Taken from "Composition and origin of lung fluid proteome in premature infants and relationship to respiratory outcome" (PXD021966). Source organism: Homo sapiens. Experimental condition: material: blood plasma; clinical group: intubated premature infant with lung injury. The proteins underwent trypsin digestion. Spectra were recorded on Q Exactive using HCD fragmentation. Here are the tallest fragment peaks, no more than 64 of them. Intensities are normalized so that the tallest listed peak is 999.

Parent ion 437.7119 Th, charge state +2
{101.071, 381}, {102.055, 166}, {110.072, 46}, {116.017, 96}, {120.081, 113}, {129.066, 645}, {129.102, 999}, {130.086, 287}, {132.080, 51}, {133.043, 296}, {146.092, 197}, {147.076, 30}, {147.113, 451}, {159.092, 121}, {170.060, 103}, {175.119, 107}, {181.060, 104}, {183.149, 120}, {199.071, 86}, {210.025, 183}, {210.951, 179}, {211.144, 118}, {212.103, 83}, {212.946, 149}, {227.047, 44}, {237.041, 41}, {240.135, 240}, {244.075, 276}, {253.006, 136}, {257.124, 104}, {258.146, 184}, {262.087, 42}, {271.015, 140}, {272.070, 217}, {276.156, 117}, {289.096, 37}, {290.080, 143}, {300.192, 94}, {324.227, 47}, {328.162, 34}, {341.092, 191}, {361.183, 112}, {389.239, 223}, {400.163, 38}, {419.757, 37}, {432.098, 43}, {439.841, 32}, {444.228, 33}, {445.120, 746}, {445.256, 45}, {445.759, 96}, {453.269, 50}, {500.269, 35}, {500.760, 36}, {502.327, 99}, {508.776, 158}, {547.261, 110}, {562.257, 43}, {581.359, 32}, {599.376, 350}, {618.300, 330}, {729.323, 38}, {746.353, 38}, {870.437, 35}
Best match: [Carbamidomethyl]-AQAWGER 90%
Formula: C37H55N13O12 | Precursor error: -0.1 ppm | Source protein: Apolipoprotein E (APOE, P02649) | Location: 225-231 | Organism: Homo sapiens | Observed mass: 873.409 Da
Marked peaks:
a1	101.071
immonium E	102.055
b1	129.066
immonium W	159.092
y1	175.119
b2	257.124
b3	328.162
y3	361.183
y4	547.261
y5	618.300
y6-NH3	729.323
y6	746.353